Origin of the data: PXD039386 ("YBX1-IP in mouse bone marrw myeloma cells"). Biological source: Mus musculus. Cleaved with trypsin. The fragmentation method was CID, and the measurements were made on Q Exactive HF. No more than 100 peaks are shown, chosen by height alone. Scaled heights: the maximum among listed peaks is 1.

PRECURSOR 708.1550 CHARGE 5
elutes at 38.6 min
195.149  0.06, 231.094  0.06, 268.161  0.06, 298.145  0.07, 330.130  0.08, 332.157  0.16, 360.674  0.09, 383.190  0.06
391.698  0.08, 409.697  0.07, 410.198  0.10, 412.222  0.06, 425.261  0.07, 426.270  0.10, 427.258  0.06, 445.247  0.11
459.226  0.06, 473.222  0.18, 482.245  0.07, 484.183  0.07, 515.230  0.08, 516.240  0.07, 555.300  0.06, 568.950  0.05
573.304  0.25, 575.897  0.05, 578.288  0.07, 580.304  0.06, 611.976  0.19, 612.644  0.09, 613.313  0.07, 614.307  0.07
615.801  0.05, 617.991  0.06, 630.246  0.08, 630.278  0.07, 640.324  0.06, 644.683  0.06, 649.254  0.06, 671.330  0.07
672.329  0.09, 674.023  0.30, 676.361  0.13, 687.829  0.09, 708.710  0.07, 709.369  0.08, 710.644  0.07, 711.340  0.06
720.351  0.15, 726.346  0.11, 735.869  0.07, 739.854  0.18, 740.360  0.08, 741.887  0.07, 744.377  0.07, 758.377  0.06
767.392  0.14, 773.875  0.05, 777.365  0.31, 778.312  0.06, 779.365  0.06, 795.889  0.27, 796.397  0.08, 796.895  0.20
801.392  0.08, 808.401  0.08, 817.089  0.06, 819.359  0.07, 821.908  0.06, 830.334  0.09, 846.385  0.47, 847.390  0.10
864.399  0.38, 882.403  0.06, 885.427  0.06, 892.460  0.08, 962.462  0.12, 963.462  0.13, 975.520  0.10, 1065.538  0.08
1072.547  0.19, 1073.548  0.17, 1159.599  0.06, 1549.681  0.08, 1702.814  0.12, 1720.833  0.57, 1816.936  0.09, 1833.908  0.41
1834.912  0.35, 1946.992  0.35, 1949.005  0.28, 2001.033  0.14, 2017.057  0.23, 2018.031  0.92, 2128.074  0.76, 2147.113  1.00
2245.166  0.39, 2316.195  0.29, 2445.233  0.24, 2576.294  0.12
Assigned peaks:
330.13 internal EEA
425.26 y3
426.27 internal ALIQ
427.26 internal ALIE
445.25 b4
555.30 b5-H2O
573.30 b5
611.98 y15³⁺
614.31 y10²⁺
671.33 y11²⁺
676.36 y5
720.35 b6
739.85 y12²⁺
740.36 y12²⁺ iso1
777.37 b7
846.39 b8-H2O
847.39 b8-H2O iso1
864.40 b8
892.46 b24³⁺
963.46 b9
975.52 y8
1072.55 y9-H2O
1073.55 y9-H2O iso1
1702.81 y14-H2O
1720.83 y14
1816.94 b17
1833.91 y15
1834.91 y15 iso1
1946.99 y16
2001.03 y17-NH3
2018.03 y17
2128.07 y18-H2O
2245.17 y19
2316.20 y20
2445.23 y21
Rank 1: M[Oxidation]ALIQM[Oxidation]GSVEEAVQALIELHNHDLGENHHLR [0.99]
Molecular formula: C150H242N46O49S2 | Calculated mass: 3535.7300 Da | Precursor mass error: +2.4 ppm | Explained intensity: 55% | Cleavages seen: 20 of 30 | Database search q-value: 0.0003 | From protein: Polypyrimidine tract-binding protein 1 (Ptbp1, P17225) | Residues: 517-547 | Taxon: Mus musculus | Order taken from the database: M1-I4, V13-Q14, E18-L19, H22-D23, G25-E26, N27-H28, H29-R31